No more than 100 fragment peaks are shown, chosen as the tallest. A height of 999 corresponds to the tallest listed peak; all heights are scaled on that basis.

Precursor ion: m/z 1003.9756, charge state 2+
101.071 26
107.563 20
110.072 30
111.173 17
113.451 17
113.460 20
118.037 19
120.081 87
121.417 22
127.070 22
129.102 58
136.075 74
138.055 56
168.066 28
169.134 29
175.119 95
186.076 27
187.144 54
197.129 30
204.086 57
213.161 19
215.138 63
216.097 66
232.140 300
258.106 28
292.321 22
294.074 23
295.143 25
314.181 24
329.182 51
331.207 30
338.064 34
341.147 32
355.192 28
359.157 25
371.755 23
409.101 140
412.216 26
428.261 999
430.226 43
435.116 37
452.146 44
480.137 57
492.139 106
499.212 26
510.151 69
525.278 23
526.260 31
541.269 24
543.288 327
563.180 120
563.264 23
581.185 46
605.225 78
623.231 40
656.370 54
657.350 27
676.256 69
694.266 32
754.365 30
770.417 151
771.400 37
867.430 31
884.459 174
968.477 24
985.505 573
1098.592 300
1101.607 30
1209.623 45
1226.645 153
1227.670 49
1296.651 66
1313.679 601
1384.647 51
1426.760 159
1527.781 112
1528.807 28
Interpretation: AC[Trioxidation]ADATLSQITNNIDPVGR (85%)
Elemental formula: C80H135N25O33S
Calculated mass: 2005.9375 Da
Precursor error: -0.4 ppm
Share of listed intensity explained: 77%
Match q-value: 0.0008
Order not fixed by the main ion series: A1-A3
Peak identities: 428.261: y4, 1313.679: y12, 985.505: y9, 543.288: y5, 1098.592: y10, 232.140: y2, 884.459: y8, 1426.760: y13, 1226.645: y11, 770.417: y7, 409.101: b4, 563.180: b6-H2O, 175.119: y1, 676.256: b7-H2O, 1296.651: y12-NH3, 216.097: int SQ, 215.138: int TL, 480.137: b5, 187.144: int TL-CO, 656.370: y6, 329.182: int LSQ, 581.185: b6, 1209.623: y11-NH3, 452.146: a5, 430.226: int TLSQ, 338.064: int C[Trioxidation]AD, 694.266: b7, 867.430: y8-NH3, 526.260: y5-NH3, 197.129: int PV, 331.207: y3, 169.134: int PV-CO, 258.106: int ADA, 657.350: y12²⁺, 101.071: imm. Q, 359.157: int ADAT, 314.181: y3-NH3, 294.074: b3, 525.278: y5-H2O

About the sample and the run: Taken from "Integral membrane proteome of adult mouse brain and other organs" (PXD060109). Sample source (organism): Mus musculus. Recorded for this sample: genotype: wild type; material: forebrain; extract: integral membrane fraction (carbonate-extracted); time: adult. Cleavage enzyme: trypsin.